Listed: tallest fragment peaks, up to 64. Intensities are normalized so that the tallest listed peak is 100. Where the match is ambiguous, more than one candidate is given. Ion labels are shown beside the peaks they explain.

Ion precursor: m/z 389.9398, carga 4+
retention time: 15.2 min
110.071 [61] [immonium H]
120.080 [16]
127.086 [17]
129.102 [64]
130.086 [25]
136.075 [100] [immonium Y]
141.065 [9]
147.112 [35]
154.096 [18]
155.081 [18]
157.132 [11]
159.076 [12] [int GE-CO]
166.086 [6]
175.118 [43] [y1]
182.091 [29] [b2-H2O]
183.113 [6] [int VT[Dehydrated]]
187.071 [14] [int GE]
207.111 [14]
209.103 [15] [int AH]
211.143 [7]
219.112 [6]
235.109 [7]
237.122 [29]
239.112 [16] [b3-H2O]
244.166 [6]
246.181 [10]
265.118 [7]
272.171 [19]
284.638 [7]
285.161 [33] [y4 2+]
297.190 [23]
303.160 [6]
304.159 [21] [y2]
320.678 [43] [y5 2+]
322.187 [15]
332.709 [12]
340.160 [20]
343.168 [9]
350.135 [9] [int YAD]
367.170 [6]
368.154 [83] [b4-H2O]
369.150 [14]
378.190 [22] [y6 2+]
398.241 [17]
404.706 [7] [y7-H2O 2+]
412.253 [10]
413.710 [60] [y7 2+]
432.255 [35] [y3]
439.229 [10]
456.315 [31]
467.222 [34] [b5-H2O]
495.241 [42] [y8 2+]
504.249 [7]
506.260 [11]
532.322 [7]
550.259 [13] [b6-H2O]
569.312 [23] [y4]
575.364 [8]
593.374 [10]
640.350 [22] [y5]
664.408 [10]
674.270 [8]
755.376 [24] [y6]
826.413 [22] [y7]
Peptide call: QAGEVT[Dehydrated]YADAHKER
Assignment confidence: fair, 75%
Alternative assignments: QAGE[Dehydrated]VTYADAHKER [speculative, 15%]
Organism: Homo sapiens | Observed mass: 1555.730 Da

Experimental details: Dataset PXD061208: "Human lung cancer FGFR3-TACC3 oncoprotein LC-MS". The sample under study is from Homo sapiens. RIPA lysis, anti-FLAG M2 bead immunoprecipitation, FASP trypsin digestion; nanoLC (C18, 60 min gradient) on Orbitrap Exploris 480 with FAIMS (-40/-60 V), DDA HCD, label-free. Experimental condition: strain: A549; material: cell lysate immunoprecipitate; extract: anti-FLAG immunoprecipitation. Digestion was done with trypsin. Run on Orbitrap Exploris 480, fragmented with HCD.